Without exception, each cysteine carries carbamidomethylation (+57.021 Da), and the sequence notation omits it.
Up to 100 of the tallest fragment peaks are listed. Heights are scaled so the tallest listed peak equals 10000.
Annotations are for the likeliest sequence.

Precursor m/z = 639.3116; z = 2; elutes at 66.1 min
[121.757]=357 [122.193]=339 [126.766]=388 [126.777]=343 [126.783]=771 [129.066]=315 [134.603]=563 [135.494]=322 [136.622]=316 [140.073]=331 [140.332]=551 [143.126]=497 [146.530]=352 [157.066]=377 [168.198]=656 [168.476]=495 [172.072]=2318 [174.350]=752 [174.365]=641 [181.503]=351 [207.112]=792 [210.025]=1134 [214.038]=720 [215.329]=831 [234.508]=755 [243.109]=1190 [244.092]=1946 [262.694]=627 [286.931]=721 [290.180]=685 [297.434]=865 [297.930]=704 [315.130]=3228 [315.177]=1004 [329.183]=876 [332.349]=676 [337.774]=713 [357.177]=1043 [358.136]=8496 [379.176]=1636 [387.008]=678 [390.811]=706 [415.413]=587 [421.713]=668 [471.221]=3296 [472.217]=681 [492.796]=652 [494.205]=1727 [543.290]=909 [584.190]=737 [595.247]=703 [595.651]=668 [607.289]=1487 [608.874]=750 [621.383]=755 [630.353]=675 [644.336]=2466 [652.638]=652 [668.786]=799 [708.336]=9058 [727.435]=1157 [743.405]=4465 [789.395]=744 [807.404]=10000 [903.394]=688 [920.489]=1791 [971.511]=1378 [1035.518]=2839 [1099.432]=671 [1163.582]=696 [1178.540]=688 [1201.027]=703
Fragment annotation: y3 379.176 | y4 494.205 | y5 607.289 | y6 708.336 | y7 807.404 | y8 920.489 | y9 1035.518 | y11 1163.582 | b2 172.072 | b3 243.109 | b4 358.136 | b5 471.221 | y3-CH4SO 315.177 | y5-CH4SO 543.290 | y6-CH4SO 644.336 | y7-CH4SO 743.405 | y7-H2O 789.395 | y9-CH4SO 971.511 | internal GA 129.066 | internal GAD 244.092 | internal GADI 357.177
Candidates, best first:
  [Carbamyl]-AGADIVTIDGM[Oxidation]R, 90%
Theoretical neutral mass: 1276.6082 Da
Error: +0.4 ppm
Bonds covered: 9 of 11
Protein: Archaeal-type glutamate synthase [NADPH] (gltB, Q3Z7F6)
Position in protein: 326-337
Protein's organism: Dehalococcoides mccartyi
Precursor neutral mass: 1276.609 Da
Order not fixed by the main ion series: G10-R12

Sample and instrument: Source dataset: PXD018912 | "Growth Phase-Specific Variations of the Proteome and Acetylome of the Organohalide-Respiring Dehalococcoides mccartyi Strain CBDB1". The sample was sourced from Dehalococcoides mccartyi CBDB1. Sample details: strain: CBDB1; material: cells; medium: carbonate-buffered synthetic medium with acetate, hydrogen and 1,2,3-trichlorobenzene. Proteins were subjected to digestion with trypsin.